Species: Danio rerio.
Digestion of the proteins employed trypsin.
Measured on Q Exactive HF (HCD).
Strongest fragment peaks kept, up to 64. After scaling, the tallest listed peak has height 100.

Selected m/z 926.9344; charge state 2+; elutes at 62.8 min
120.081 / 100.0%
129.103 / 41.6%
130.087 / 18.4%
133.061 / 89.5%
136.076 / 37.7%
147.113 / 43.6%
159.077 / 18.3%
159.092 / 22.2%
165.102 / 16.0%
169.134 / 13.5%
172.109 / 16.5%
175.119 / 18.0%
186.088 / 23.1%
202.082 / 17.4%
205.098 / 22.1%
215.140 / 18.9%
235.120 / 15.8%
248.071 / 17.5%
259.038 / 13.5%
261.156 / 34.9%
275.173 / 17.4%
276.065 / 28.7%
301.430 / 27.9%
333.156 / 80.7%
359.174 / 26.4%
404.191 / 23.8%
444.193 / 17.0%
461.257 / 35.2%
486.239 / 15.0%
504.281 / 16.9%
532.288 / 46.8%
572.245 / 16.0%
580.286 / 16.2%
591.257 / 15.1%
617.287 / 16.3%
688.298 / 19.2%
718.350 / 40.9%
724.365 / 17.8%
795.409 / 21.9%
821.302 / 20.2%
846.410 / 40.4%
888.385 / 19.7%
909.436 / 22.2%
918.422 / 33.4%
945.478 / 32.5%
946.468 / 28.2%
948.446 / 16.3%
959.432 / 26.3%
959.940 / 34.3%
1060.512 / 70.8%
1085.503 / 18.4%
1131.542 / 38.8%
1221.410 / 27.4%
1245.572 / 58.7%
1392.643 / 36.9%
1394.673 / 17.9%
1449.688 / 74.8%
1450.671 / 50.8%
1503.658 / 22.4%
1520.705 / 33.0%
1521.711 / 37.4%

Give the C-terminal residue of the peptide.
Lysine [K].

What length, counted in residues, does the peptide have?
Peptide length = 16 residues.

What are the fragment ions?
  147.113 y1 +K
  275.173 y2 +Q
  461.257 y3 +W
  532.288 y4 +A
  718.350 y5 +E[Carbamidomethyl]
  846.410 y6 +Q
  945.478 y7 +V
  1060.512 y8 +D
  1131.542 y9 +A
  1245.572 y10 +N
  1449.688 y12 +GF
  1520.705 y13 +A
  205.098 b2 +FG
  333.156 b3 +Q
  404.191 b4 +A
  1392.643 b13
  129.103 y1-H2O
  130.087 y1-NH3
  1503.658 y13-NH3
  444.193 b5-NH3
  591.257 b6-NH3
  918.422 parent-NH3^2+
  186.088 int. GQ
  572.245 int. QE[Carbamidomethyl]AW
  120.081 imm. F
  159.092 imm. W
  1521.711 y13 isotope

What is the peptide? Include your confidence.
FGQAGFNADVQE[Carbamidomethyl]AWQK
Est. probability: 90%